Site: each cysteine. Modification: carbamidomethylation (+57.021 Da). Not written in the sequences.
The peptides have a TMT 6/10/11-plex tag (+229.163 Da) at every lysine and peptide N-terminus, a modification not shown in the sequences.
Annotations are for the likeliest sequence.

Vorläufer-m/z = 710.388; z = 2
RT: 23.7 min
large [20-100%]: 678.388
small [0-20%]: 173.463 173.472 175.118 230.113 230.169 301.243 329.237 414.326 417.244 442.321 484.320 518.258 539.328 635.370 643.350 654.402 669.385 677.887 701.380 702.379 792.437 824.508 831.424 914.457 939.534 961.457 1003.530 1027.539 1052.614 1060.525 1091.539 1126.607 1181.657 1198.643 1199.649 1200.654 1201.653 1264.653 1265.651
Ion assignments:
175.118,y1
417.244,y3
702.379,y6
831.424,y7
1091.539,y9
329.237,b1
442.321,b2
1003.530,b7
914.457,y8-CH4SO
1027.539,y9-CH4SO
654.402,b4-CH4SO
824.508,b6-CH4SO
939.534,b7-CH4SO
1052.614,b8-CH4SO
1181.657,b9-CH4SO
301.243,a1
414.326,a2
678.388,precursor-CH4SO 2+
701.380,precursor-H2O 2+
230.169,whole tag
Best candidate: VLM[+15.9949]EGLDLER
Confidence: confident
Mods: oxidation on M3
Calculated monoisotopic mass: 1418.7642 Da
Matched intensity: 75%
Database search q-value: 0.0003
Taxon: Chaetomium thermophilum
Observed mass: 1418.761 Da

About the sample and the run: In terms of species, the sample is from Thermochaetoides thermophila. Sample conditions: strain: CGMCC 3.17990; material: mycelium; medium: CCM medium; time: 3 days growth; temperature: 30, 50 and 55 °C mixed in one TMT set; fraction: 7. Digestion of the proteins employed trypsin. Acquired on Q Exactive Plus with HCD.